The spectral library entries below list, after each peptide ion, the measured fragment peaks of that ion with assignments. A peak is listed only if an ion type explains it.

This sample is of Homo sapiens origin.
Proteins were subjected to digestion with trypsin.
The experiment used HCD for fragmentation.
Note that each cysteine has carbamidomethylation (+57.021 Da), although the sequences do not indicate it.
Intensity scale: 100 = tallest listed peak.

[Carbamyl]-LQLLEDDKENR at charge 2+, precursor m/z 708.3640
mz 101.072 intens 37 (immonium Q)
mz 129.103 intens 31 (a1)
mz 157.098 intens 26 (b1)
mz 175.119 intens 17 (y1)
mz 214.156 intens 7 (int. QL-CO)
mz 242.150 intens 39 (int. QL)
mz 257.162 intens 8 (a2)
mz 268.130 intens 11 (b2-NH3)
mz 285.157 intens 100 (b2)
mz 289.163 intens 22 (y2)
mz 355.235 intens 10 (int. QLL)
mz 381.214 intens 11 (b3-NH3)
mz 398.241 intens 46 (b3)
mz 418.205 intens 7 (y3)
mz 509.746 intens 11 (y8(2+))
mz 546.302 intens 20 (y4)
mz 566.287 intens 19 (y9(2+))
mz 621.310 intens 11 (b10(2+))
mz 621.805 intens 22 (y10-NH3(2+))
mz 630.316 intens 12 (y10(2+))
mz 661.333 intens 19 (y5)
mz 699.847 intens 26 (precursor-NH3(2+))
mz 776.352 intens 31 (y6)
mz 887.384 intens 8 (y7-H2O)
mz 905.399 intens 77 (y7)
mz 1018.485 intens 66 (y8)
mz 1131.567 intens 37 (y9)
Est. probability: 99%

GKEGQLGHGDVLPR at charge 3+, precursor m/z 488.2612
mz 110.071 intens 48 (immonium H)
mz 169.097 intens 19 (b2-NH3)
mz 175.118 intens 26 (y1)
mz 186.087 intens 26 (int. GQ)
mz 186.123 intens 56 (b2)
mz 255.145 intens 15 (y2-NH3)
mz 272.171 intens 35 (y2)
mz 297.119 intens 21 (int. EGQ-H2O)
mz 297.155 intens 22 (b3-H2O)
mz 315.129 intens 17 (int. EGQ)
mz 315.166 intens 24 (b3)
mz 385.255 intens 18 (y3)
mz 397.218 intens 49 (y7(2+))
mz 425.729 intens 25 (y8(2+))
mz 469.255 intens 8 (y13(3+))
mz 482.270 intens 44 (y9(2+))
mz 482.594 intens 9 (precursor-NH3(3+))
mz 484.324 intens 50 (y4)
mz 490.231 intens 8 (b10(2+))
mz 537.786 intens 9 (y10-NH3(2+))
mz 574.812 intens 76 (y11(2+))
mz 599.345 intens 9 (y5)
mz 630.329 intens 57 (y12-H2O(2+))
mz 639.330 intens 93 (y12(2+))
mz 656.374 intens 100 (y6)
mz 793.423 intens 31 (y7)
mz 850.451 intens 65 (y8)
mz 963.537 intens 9 (y9)
Est. probability: 99%

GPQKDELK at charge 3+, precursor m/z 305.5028
mz 127.087 intens 56 (a2)
mz 129.102 intens 56 (y1-H2O)
mz 130.086 intens 29 (y1-NH3)
mz 147.113 intens 36 (y1)
mz 155.082 intens 13 (b2)
mz 197.608 intens 3 (b4-NH3(2+))
mz 226.119 intens 11 (int. PQ)
mz 242.187 intens 3 (y2-H2O)
mz 245.077 intens 8 (int. DE)
mz 260.197 intens 36 (y2)
mz 286.496 intens 100 (y7(3+))
mz 299.828 intens 4 (precursor-NH3(3+))
mz 308.169 intens 4 (y5-NH3(2+))
mz 316.685 intens 6 (y5(2+))
mz 371.230 intens 19 (y3-H2O)
mz 371.709 intens 43 (y6-H2O(2+))
mz 372.201 intens 80 (y6-NH3(2+))
mz 380.714 intens 6 (y6(2+))
mz 389.239 intens 10 (y3)
mz 429.241 intens 12 (y7(2+))
mz 469.237 intens 3 (int. PQKD)
mz 486.260 intens 4 (y4-H2O)
mz 487.243 intens 3 (y4-NH3)
mz 504.267 intens 27 (y4)
mz 632.362 intens 9 (y5)
mz 655.308 intens 3 (b6)
Est. probability: 99%